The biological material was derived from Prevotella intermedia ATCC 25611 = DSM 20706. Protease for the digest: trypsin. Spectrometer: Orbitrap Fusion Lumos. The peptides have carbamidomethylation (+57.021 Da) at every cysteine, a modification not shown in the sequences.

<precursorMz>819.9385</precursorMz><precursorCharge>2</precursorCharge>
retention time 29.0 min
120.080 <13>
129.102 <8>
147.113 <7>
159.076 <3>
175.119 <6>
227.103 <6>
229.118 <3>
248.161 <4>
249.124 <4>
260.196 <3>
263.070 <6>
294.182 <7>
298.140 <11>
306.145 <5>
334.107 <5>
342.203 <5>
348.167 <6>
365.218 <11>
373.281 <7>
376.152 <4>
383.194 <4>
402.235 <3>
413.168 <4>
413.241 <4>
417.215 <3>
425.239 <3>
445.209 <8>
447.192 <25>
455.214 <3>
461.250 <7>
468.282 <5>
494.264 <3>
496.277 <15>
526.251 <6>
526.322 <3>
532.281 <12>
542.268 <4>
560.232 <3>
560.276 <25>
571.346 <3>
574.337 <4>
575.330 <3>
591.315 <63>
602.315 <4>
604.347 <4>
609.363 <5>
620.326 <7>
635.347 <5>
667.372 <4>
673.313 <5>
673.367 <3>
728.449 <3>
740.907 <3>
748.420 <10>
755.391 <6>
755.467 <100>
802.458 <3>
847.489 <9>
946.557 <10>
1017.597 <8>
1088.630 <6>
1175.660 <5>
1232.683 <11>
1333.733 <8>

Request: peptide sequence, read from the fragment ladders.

The 2+ precursor at m/z 819.9385 corresponds to a neutral mass of 1637.862 Da.

y series (read from the C-terminus; start 19.018, water plus a proton):
y1 147.113: +128.095 = K
y2 248.161: +101.048 = T
y(n) 620.326: +372.165 = a mass that would fit W + W
y(n) 748.420: +128.094 = K
y(n) 847.489: +99.069 = V
y(n) 946.557: +99.068 = V
y(n) 1017.597: +71.040 = A
y(n) 1088.630: +71.033 = A
y(n) 1175.660: +87.030 = S
y(n) 1232.683: +57.023 = G
y(n) 1333.733: +101.050 = T
Gap between the last y ion and the whole peptide (MH+): 305.14 = unidentified residues

b ladder as read from the N-terminus, with a proton (1.007) as the base:
b2 159.076: +158.069 = a gap consistent with A + S, or G + T
b3 306.145: +147.069 = F

Result: [158.069]FTGSAAVVK[372.165]TK, incomplete where a mass is shown.

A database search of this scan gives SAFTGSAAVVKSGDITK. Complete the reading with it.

158.069 = SA (calculated 158.069)
372.165 = SGDI (calculated 372.164)
Total: 1637.862 Da calculated, 1637.862 Da from the precursor.

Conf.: secure, 99%
Peaks accounted for: 147.113 -> y1, 248.161 -> y2, 620.326 -> y6, 748.420 -> y7, 847.489 -> y8, 946.557 -> y9, 1017.597 -> y10, 1088.630 -> y11, 1175.660 -> y12, 1232.683 -> y13, 1333.733 -> y14, 667.372 -> y14^2, 740.907 -> y15^2, 159.076 -> b2, 306.145 -> b3, 129.102 -> y1-H2O, 602.315 -> y6-H2O, 120.080 -> imm. F